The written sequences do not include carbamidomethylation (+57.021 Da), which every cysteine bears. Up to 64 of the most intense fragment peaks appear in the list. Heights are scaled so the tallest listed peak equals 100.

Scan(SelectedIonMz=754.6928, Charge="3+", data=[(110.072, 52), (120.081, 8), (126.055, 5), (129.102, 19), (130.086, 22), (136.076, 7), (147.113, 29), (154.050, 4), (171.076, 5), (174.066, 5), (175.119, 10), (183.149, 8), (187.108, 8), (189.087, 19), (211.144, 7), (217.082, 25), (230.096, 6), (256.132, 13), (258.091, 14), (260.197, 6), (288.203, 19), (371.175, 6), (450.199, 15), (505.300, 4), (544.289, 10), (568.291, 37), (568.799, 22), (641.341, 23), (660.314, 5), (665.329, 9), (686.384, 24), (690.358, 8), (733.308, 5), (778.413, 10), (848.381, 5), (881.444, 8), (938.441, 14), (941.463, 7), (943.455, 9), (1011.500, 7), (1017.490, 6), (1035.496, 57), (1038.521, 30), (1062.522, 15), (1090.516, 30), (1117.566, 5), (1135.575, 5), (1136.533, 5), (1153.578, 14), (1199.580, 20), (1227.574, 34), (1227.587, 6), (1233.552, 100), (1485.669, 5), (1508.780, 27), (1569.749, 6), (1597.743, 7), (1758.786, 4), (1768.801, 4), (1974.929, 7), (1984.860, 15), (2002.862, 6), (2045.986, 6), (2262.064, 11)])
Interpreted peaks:
110.072  immonium H
120.081  immonium F
129.102  y1-H2O+
130.086  y1-NH3+
147.113  y1+
183.149  PL-CO internal
189.087  a2+
211.144  PL internal
217.082  b2+
230.096  PC-CO internal
258.091  PC internal
260.197  y2+
371.175  PCI internal
505.300  y5+
660.314  y11++
665.329  y6+
733.308  b7+
778.413  y7+
938.441  y8+
943.455  b9+
1017.490  y9-H2O+
1035.496  y9+
1062.522  a10+
1090.516  b10+
1199.580  a11+
1227.574  b11+
1569.749  a14+
1597.743  b14+
1984.860  b18-H2O+
2002.862  b18+
2045.986  y18+
2262.064  prec+
Best hit: SEASSDRPLFHPCICTGSIK (confident)
PTMs: only the fixed ones; Formula: C95H152N28O32S2; Monoisotopic mass: 2261.0569 Da; Mass error: -0.1 ppm; Share of listed intensity explained: 52%; Bonds covered: 11 of 19; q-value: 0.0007; Neutral mass: 2261.057 Da; Order not fixed by the main ion series: S1-E2, A3-R7, P8-L9, T16-S18

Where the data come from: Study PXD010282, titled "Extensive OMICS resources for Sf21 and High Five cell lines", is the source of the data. Species listed for the study: Spodoptera frugiperda and Trichoplusia ni. The sample: strain: Sf21; material: cells; extract: tryptic peptides, high pH reversed-phase prefractionated; method: MaxQuant Andromeda peak list, HCD FTMS. Proteins were proteolysed with trypsin. The peak lists were processed by MaxQuant, which moves fragments of known charge to their 1+ m/z.